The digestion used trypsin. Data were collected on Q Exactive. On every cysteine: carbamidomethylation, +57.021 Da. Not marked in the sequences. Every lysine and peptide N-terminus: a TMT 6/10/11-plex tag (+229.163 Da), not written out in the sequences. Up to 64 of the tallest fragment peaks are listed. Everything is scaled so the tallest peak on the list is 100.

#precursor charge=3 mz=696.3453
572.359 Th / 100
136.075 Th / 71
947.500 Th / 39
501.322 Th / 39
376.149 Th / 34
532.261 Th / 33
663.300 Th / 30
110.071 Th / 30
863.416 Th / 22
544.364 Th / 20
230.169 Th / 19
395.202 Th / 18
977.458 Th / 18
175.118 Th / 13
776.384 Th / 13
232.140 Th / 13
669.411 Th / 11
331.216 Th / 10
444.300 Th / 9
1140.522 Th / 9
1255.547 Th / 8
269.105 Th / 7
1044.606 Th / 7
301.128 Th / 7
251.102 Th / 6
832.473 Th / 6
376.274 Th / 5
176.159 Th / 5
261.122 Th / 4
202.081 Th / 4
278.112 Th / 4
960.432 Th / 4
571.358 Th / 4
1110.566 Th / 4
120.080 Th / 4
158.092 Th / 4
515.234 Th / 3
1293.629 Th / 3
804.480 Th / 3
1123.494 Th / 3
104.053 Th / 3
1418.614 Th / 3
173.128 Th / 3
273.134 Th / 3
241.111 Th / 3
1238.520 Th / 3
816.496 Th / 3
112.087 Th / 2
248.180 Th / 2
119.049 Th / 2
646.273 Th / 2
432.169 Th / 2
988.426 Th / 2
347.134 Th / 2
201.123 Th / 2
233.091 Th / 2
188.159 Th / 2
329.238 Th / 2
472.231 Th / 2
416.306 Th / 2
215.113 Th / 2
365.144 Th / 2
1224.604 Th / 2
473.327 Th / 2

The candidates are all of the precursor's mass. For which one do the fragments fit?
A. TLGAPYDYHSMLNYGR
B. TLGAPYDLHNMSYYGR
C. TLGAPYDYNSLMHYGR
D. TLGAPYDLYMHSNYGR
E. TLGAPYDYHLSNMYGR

Answer C: TLGAPYDYNSLMHYGR.

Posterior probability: 99%
Ion assignments:
- imm. M, 104.053
- imm. H, 110.071
- imm. R-NH3, 112.087
- imm. Y, 136.075
- y1-NH3, 158.092
- int(SL-CO), 173.128
- y1, 175.118
- int(SL), 201.123
- int(NS), 202.081
- y2-NH3, 215.113
- tag ion, 230.169
- y2, 232.140
- int(MH-CO), 241.111
- int(PY), 261.122
- int(MH), 269.105
- int(HY-CO), 273.134
- int(YN), 278.112
- int(HY), 301.128
- b1, 331.216
- int(YNS-H2O), 347.134
- int(YNS), 365.144
- int(PYD), 376.149
- y3, 395.202
- a2, 416.306
- int(MHY), 432.169
- b2, 444.300
- a3, 473.327
- b3, 501.322
- y4-NH3, 515.234
- y4, 532.261
- a4, 544.364
- b4, 572.359
- y5-NH3, 646.273
- y5, 663.300
- b5, 669.411
- y6, 776.384
- a6, 804.480
- b6, 832.473
- y7, 863.416
- b7, 947.500
- y8-NH3, 960.432
- y8, 977.458
- b8, 1110.566
- y9-NH3, 1123.494
- y9, 1140.522
- b9, 1224.604
- y10-NH3, 1238.520
- y10, 1255.547
- b10-H2O, 1293.629
- y11, 1418.614